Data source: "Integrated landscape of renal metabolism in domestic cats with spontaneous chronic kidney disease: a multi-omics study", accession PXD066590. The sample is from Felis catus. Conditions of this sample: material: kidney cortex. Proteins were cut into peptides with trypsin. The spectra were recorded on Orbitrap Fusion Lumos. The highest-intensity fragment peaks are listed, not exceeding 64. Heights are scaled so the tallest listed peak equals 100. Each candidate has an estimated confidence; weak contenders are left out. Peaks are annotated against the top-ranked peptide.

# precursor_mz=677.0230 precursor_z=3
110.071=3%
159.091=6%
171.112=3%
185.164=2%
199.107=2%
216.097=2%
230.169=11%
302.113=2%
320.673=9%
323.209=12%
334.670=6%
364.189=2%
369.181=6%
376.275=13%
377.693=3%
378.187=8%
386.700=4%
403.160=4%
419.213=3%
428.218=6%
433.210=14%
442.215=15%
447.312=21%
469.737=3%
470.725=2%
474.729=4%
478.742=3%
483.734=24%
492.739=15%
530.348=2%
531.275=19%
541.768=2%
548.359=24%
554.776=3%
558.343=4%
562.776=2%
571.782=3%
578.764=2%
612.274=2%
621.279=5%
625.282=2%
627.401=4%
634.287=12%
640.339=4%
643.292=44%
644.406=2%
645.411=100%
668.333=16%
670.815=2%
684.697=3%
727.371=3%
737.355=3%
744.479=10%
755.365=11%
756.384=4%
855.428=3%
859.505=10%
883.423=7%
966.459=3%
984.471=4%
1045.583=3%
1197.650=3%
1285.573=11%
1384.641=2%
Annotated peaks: 376.275: y_1 | 447.312: y_2 | 548.359: y_3 | 645.411: y_4 | 323.209: y_4++ | 744.479: y_5 | 859.505: y_6 | 1045.583: y_7 | 531.275: b_2 | 668.333: b_3 | 334.670: b_3++ | 755.365: b_4 | 378.187: b_4++ | 883.423: b_5 | 442.215: b_5++ | 984.471: b_6 | 492.739: b_6++ | 1285.573: b_8 | 643.292: b_8++ | 1384.641: b_9 | 530.348: y_3-H2O | 627.401: y_4-H2O | 737.355: b_4-H2O | 369.181: b_4-H2O++ | 433.210: b_5-H2O++ | 966.459: b_6-H2O | 483.734: b_6-H2O++ | 634.287: b_8-H2O++ | 640.339: a_3 | 727.371: a_4 | 855.428: a_5 | 171.112: PT-CO internal | 199.107: PT internal | 216.097: SQ internal | 302.113: WD internal | 403.160: TWD internal | 110.071: H immonium | 159.091: W immonium | 230.169: whole tag
Rank 1: [TMT6plex]-WDHSQTWDVPTAK[TMT6plex], probability 0.99
PTMs: a TMT 6/10/11-plex tag on the N-terminus and a TMT 6/10/11-plex tag on K13; Monoisotopic mass: 2028.0471 Da; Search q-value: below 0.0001; Protein's organism: Felis catus